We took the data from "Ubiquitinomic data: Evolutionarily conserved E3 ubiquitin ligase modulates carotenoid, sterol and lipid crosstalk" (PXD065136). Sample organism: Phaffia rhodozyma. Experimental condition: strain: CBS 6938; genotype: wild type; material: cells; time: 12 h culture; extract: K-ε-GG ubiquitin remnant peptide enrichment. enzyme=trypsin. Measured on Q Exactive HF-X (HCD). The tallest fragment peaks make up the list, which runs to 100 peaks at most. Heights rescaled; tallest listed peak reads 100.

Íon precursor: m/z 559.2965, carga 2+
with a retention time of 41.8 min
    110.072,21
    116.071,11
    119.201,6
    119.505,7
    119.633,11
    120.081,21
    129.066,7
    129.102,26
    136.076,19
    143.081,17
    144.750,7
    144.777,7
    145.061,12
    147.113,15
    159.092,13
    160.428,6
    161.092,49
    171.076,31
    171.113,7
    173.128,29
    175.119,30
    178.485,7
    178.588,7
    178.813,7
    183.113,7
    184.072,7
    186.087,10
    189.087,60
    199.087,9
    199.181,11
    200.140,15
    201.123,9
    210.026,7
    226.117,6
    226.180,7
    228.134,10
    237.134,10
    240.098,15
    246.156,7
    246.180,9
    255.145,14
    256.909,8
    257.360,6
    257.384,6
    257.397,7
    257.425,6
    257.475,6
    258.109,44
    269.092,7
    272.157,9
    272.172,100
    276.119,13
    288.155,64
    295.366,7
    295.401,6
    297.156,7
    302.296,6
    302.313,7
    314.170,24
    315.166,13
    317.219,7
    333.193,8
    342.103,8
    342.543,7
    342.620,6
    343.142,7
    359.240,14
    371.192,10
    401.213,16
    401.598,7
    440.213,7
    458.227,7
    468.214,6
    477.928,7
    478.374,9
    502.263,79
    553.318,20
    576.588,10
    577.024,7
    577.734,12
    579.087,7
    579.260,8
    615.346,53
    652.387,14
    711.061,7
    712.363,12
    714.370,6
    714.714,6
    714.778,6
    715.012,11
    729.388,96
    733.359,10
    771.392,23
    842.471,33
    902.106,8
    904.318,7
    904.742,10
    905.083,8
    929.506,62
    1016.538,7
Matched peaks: 161.09 is a2, 171.08 is b2-H2O, 173.13 is SL-CO internal, 175.12 is y1, 183.11 is SL-H2O internal, 189.09 is b2, 200.14 is LN-CO internal, 201.12 is SL internal, 228.13 is LN internal, 255.15 is y2-NH3, 258.11 is b3-H2O, 272.17 is y2, 276.12 is b3, 288.16 is SSL internal, 297.16 is SLN-H2O internal, 315.17 is SLN internal, 371.19 is b4-H2O, 401.21 is y3, 458.23 is NLTE internal, 502.26 is y4, 615.35 is y5, 712.36 is y6-NH3, 729.39 is y6, 842.47 is y7, 929.51 is y8, 1016.54 is y9
Peptide: TSSLNLTEPR
How sure: 99%
Mods: none
Molecular formula: C46H80N14O18
Precursor error: +0.8 ppm
Bonds covered: 9 of 9
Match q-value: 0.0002
Protein: tRNA(His) guanylyltransferase (A0A0F7SHI8)
Residues: 283-292
Protein's organism: Phaffia rhodozyma
Observed mass: 1116.578 Da